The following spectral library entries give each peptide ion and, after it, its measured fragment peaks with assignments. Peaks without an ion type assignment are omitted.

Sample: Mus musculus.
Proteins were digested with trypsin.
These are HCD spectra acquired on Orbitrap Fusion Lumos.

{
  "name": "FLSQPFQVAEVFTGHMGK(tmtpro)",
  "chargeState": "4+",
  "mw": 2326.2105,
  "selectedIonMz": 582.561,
  "peak_mz": [120.081,508.342,639.383,233.165,541.294,373.187,388.724,690.867,261.160,467.759,655.351,590.828,217.134,476.251,833.464,417.235,245.129,934.513,201.087,110.071,848.429,451.321,300.156,740.404,101.071,776.444,458.239,195.088,573.303,720.375,646.345,1081.575,472.257,276.135,201.123,216.098,296.136,443.205,183.112,173.092,702.362,171.112,947.498,795.921,555.292],
  "I": [100,97,86,56,55,53,40,39,36,32,30,28,27,26,24,22,22,22,21,21,19,18,17,16,15,15,15,14,14,14,12,12,11,11,10,9,8,8,7,7,7,6,6,6,6],
  "assignment": ["immonium F","y2","y3","a2","y7^2","internal QPF","y4^2","y10^2","b2","y6^2","y9^2","y8^2","internal PF-CO","b4","y5","y5^2","internal PF","y6","internal AE","immonium H","b7","y1","internal VAE","y11^2","immonium Q","y4","b4-H2O","internal GH","b5","b6","y9-H2O^2","y7","internal PFQV","internal FQ","internal LS","internal SQ","internal TGH","internal FTGH","internal LS-H2O","internal AE-CO","b6-H2O","internal VA","b8","y12-NH3^2","b5-H2O"]
}
Assignment confidence: 99%

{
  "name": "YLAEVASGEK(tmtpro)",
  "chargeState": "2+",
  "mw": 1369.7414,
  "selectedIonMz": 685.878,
  "peak_mz": [795.454,724.417,277.155,249.160,451.320,637.385,136.076,348.192,201.087,300.156,894.523,477.236,580.363,314.171,449.240,185.129,305.214,777.443,1094.603,229.118,1023.565,371.192,201.123,413.240,173.092,282.145,159.076,171.113,706.407,102.055,1005.557],
  "I": [100,91,89,84,63,61,53,44,41,30,26,19,19,18,12,11,11,10,10,10,9,8,8,6,6,5,5,5,4,4,4],
  "assignment": ["y5","y4","b2","a2","y1","y3","immonium Y","b3","internal AE","internal AEV","y6","b4","y2","internal LAE","a4","internal LA","tag ion","y5-H2O","y8","internal EV","y7","internal AEVA","internal EV-CO","internal LAEV","internal AE-CO","internal AEV-H2O","internal AS","internal VA","y4-H2O","immonium E","y7-H2O"]
}
Assignment confidence: 99%

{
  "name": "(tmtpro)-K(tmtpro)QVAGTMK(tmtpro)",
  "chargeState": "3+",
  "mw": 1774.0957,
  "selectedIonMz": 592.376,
  "peak_mz": [811.468,451.321,740.431,482.827,433.292,305.215,518.346,1038.598,597.379,369.262,910.538,582.357,683.410,546.857,1035.688,586.366,737.520,865.581,964.647],
  "I": [100,93,83,72,65,57,45,31,30,30,28,25,24,17,16,13,13,12,12],
  "assignment": ["y5","y1","y4","b3^2","b2^2","tag ion","b4^2","y7","b6^2","b1^2","y6","y2","y3","b5^2","b4","prec-H2O^3","b1","b2","b3"]
}
Assignment confidence: 99%

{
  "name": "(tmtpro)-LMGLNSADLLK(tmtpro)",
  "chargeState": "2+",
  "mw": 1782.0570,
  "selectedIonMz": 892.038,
  "peak_mz": [451.320,418.299,1106.585,677.489,305.215,390.304,549.340,1219.668,606.361,564.405,833.489,719.446,792.517,1332.754,691.451,920.521,1064.630,1234.733,950.585,991.559,1365.775,863.554,883.523,1191.673,973.545,521.342,902.508,1089.557,883.034,1177.717,963.563,388.147,1047.600,274.104],
  "I": [100,97,93,52,50,43,43,43,42,39,33,33,25,20,20,20,19,18,17,16,16,14,7,7,7,6,6,6,6,5,5,4,4,3],
  "assignment": ["y1","b1","b8","y3","tag ion","a1","b2","b9","b3","y2","b5","b4","y4","b10","a4","b6","y7","y9","y6","b7","y10","y5","prec-NH3^2","a9","b7-H2O","a2","b6-H2O","b8-NH3","prec-H2O^2","y8","a7","internal NSAD","y7-NH3","internal SAD"]
}
Assignment confidence: 99%